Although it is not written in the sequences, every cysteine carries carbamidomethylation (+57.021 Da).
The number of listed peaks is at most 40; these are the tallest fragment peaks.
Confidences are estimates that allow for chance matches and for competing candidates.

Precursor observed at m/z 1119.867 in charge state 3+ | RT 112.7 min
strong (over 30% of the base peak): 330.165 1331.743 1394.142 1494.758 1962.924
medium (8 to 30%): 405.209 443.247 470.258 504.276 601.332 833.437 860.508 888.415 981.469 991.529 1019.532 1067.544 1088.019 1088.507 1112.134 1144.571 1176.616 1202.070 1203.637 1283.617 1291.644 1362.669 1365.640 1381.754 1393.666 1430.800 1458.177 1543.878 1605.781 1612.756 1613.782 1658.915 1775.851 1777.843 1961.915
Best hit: TVEIEGYYDINVWYSYADNTKTEVVTER
Estimated probability: 99%
Modified residues: none
Chemical formula: C151H221N35O52
Monoisotopic mass: 3356.5725 Da
Share of listed intensity explained: 50%
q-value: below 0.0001
Annotation: 330.165 b3, 405.209 y3, 443.247 b4, 504.276 y4, 833.437 y7, 888.415 y15++, 981.469 y16++, 1088.019 y18++, 1144.571 y19++, 1176.616 y10, 1202.070 y20++, 1283.617 y21++, 1291.644 y11, 1362.669 y12, 1393.666 y23++, 1458.177 y24++, 1612.756 y14, 1775.851 y15, 1961.915 y16, 1962.924 y16 M+1

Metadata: Derived from Bacillus atrophaeus ATCC 9372. Recorded for this sample: strain: ATCC 9372; material: spores; extract: SDS-PAGE single band, trypsin digest. Proteolytic enzyme: trypsin. The experiment used Q Exactive HF as its mass spectrometer.